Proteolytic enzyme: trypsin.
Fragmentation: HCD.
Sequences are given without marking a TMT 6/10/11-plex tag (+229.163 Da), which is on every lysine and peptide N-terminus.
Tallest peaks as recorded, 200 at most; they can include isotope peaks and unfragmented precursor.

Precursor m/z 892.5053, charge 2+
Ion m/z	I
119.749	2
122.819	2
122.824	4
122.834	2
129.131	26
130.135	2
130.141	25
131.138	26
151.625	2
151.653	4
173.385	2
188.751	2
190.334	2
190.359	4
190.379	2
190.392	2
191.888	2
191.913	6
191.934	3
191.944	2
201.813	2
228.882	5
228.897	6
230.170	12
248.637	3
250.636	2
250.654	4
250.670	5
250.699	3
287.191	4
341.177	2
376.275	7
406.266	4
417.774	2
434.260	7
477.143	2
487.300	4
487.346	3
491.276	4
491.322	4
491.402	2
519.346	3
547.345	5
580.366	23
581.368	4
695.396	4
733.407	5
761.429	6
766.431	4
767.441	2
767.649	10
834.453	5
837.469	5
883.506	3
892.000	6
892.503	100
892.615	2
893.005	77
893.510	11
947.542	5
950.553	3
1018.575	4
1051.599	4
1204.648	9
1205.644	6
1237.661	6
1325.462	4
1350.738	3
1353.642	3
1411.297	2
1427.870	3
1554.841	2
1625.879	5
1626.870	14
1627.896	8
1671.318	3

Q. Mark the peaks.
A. 376.275 y1 | 580.366 y3 | 695.396 y4 | 766.431 y5 | 837.469 y6 | 950.553 y7 | 1051.599 y8 | 1237.661 y10 | 1350.738 y11 | 287.191 b1 | 434.260 b2 | 547.345 b3 | 733.407 b5 | 834.453 b6 | 947.542 b7 | 1018.575 b8 | 1204.648 b10 | 406.266 a2 | 519.346 a3 | 883.506 parent-H2O++ | 892.503 parent++ | 230.170 intact tag | 129.131 reporter | 130.135 reporter | 130.141 reporter | 131.138 reporter | 581.368 y3 iso1 | 893.005 parent++ iso1 | 893.510 parent++ iso2 | 1205.644 b10 iso1

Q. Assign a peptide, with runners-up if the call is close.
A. GFIGETLAAN(deam)GFK
How sure: 99%

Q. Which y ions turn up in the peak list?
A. y1, y3, y4, y5, y6, y7, y8, y10 and y11.

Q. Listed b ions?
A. b1, b2, b3, b5, b6, b7, b8 and b10.